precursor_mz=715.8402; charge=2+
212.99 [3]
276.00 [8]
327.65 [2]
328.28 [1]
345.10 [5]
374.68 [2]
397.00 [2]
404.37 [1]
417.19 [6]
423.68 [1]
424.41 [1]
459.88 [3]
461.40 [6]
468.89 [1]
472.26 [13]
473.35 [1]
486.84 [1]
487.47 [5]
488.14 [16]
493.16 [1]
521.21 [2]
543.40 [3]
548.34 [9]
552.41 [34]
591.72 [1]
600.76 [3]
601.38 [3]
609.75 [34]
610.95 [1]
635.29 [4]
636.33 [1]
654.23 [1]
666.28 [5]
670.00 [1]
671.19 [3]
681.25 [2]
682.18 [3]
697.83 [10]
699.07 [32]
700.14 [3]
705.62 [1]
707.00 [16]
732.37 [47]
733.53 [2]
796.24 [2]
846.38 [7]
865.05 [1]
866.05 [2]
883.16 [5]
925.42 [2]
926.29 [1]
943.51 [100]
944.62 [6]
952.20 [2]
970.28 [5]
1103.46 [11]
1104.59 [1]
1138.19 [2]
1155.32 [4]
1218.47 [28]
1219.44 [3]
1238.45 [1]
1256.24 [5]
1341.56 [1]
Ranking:
1. VIDC[Carbamidomethyl]PNPSSGQTR | very high
PTMs: carbamidomethylation on C4
Chemical formula: C57H95N19O22S
Error: +2.7 ppm
Bonds covered: 10 of 12
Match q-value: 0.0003
Labelled peaks:
212.99 [3] b2+
276.00 [8] y2+
327.65 [2] unknown
328.28 [1] unknown
345.10 [5] unknown
374.68 [2] unknown
397.00 [2] unknown
404.37 [1] unknown
417.19 [6] unknown
423.68 [1] unknown
424.41 [1] unknown
459.88 [3] unknown
461.40 [6] y4+
468.89 [1] unknown
472.26 [13] y9++
473.35 [1] unknown
486.84 [1] unknown
487.47 [5] unknown
488.14 [16] b4+
493.16 [1] unknown
521.21 [2] unknown
543.40 [3] y10-H2O++
548.34 [9] y5+
552.41 [34] y10++
591.72 [1] unknown
600.76 [3] y11-H2O++
601.38 [3] unknown
609.75 [34] y11++
610.95 [1] unknown
635.29 [4] y6+
636.33 [1] y6+ iso1
654.23 [1] unknown
666.28 [5] y12++
670.00 [1] unknown
671.19 [3] a6+
681.25 [2] unknown
682.18 [3] b6-NH3+
697.83 [10] unknown
699.07 [32] b6+
700.14 [3] b6+ iso1
705.62 [1] unknown
707.00 [16] precursor-H2O++
732.37 [47] y7+
733.53 [2] y7+ iso1
796.24 [2] b7+
846.38 [7] y8+
865.05 [1] unknown
866.05 [2] unknown
883.16 [5] b8+
925.42 [2] unknown
926.29 [1] unknown
943.51 [100] y9+
944.62 [6] y9+ iso1
952.20 [2] b9-H2O+
970.28 [5] b9+
1103.46 [11] y10+
1104.59 [1] y10+ iso1
1138.19 [2] unknown
1155.32 [4] b11+
1218.47 [28] y11+
1219.44 [3] y11+ iso1
1238.45 [1] unknown
1256.24 [5] unknown
1341.56 [1] unknown

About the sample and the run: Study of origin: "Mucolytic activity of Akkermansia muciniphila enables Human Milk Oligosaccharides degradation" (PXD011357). Sample source (organism): Akkermansia muciniphila ATCC BAA-835. Conditions of this sample: strain: Muc T (ATCC BAA-835); material: cells; genotype: wild type; medium: basal medium with 0.5% purified mucin; time: 15 h. enzyme=trypsin. Setup: LTQ Orbitrap, CID. Fragment m/z values are accurate only to about 0.5.